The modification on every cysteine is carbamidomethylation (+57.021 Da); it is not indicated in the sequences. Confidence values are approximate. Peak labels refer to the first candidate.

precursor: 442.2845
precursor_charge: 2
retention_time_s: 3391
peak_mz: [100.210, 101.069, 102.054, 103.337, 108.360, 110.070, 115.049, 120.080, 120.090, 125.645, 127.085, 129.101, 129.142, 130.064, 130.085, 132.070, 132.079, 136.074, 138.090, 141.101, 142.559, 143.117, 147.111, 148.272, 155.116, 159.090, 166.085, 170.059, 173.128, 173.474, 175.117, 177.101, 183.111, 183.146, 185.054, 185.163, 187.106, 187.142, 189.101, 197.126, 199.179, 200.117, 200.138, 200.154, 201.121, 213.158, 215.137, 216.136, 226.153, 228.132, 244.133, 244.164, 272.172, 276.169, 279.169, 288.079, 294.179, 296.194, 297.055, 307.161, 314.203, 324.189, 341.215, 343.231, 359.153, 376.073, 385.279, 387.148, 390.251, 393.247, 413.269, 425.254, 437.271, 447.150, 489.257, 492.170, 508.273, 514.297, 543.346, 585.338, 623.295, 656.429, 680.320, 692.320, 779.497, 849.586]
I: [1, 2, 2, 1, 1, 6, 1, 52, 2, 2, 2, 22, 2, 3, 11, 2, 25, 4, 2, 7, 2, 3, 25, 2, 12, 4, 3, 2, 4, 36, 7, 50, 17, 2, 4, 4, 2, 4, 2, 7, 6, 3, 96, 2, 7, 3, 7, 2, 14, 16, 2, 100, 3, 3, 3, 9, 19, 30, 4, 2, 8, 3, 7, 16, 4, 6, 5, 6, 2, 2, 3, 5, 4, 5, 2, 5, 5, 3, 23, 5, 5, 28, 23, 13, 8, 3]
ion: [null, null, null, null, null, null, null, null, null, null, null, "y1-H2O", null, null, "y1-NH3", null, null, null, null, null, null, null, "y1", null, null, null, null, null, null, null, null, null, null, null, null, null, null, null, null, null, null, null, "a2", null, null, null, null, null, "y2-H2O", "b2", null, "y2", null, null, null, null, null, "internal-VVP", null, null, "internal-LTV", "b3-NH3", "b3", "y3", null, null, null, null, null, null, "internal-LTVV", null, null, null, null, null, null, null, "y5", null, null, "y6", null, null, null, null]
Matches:
1. NLLTVVPK (prob. 0.98)
Mass error: +0.7 ppm
Precursor neutral mass: 882.554 Da

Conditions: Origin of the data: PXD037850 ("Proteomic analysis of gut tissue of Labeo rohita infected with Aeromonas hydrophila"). Material from Labeo rohita was analysed. Enzyme: trypsin. Spectra from Orbitrap Fusion, fragmentation method HCD.